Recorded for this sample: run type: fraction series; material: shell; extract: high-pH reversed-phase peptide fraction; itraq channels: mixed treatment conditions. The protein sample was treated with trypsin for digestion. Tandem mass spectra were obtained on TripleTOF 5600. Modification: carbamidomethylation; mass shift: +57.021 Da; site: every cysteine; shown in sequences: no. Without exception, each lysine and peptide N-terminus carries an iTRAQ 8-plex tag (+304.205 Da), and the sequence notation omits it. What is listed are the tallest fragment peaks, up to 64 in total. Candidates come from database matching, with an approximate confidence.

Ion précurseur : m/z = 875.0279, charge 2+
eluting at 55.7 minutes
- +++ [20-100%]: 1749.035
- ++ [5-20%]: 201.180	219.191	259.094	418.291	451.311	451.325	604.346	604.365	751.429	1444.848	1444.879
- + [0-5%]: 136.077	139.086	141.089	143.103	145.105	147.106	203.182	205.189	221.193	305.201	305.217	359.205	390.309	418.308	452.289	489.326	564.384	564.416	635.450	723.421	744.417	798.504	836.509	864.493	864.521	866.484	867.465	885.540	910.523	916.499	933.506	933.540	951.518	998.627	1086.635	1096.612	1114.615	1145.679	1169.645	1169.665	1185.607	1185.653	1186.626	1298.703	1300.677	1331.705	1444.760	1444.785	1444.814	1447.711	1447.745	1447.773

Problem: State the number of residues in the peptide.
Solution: Number of residues: 10.

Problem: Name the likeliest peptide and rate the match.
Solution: LADFLSYALK
Match probability: 99%

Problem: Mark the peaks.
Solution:
451.325	y1 +K
564.416	y2 +L
635.450	y3 +A
798.504	y4 +Y
885.540	y5 +S
998.627	y6 +L
1145.679	y7 +F
418.291	b1 +L
489.326	b2 +A
604.365	b3 +D
751.429	b4 +F
864.521	b5 +L
1114.615	b7 +SY
1185.653	b8 +A
933.540	b6-H2O
1096.612	b7-H2O
390.309	a1
136.077	immonium Y
305.217	intact tag

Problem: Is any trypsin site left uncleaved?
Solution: Missed sites: 0.

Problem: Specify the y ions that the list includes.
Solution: y1, y2, y3, y4, y5, y6 and y7.